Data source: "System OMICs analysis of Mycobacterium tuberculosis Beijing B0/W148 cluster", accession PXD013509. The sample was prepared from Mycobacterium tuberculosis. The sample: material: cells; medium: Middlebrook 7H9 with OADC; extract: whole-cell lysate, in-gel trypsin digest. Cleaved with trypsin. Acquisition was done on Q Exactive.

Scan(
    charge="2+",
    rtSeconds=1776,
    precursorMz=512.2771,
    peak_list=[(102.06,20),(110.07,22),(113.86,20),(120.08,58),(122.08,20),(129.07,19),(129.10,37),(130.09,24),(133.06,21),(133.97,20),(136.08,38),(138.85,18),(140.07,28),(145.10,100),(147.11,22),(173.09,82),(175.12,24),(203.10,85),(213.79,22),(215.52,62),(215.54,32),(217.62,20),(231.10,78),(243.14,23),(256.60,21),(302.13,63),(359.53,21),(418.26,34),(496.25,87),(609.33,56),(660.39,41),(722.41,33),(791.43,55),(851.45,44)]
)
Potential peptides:
1. TAELIGYTR: 99%
Mods: none | Elemental formula: C45H74N12O15 | Cleavages seen: 5 of 8 | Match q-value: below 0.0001 | Stretches of unproven order: T1-A2, G6-T8
Explained peaks:
175.12,y1
496.25,y4
609.33,y5
722.41,y6
851.45,y7
173.09,b2
302.13,b3
145.10,a2
136.08,imm. Y